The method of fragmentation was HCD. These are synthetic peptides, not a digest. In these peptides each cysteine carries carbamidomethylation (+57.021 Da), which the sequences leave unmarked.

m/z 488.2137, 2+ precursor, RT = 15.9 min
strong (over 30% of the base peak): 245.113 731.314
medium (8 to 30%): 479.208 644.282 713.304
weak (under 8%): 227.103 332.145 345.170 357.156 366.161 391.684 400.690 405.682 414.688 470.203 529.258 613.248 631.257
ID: RGMPSDSPE (confidence 99%)
Modified residues: none | Formula: C38H62N12O16S | Precursor mass error: +0.1 ppm | Measured neutral mass: 974.413 Da | Order not shown by the fragments: R1-M3, P4-S5
Peak assignments: 731.314 b7, 245.113 y2, 479.208 prec-H2O 2+, 644.282 b6, 713.304 b7-H2O, 332.145 y3, 345.170 b3, 405.682 b8-H2O 2+, 357.156 b7-H2O 2+, 631.257 y6, 366.161 b7 2+, 414.688 b8 2+, 227.103 y2-H2O, 529.258 b5, 613.248 y6-H2O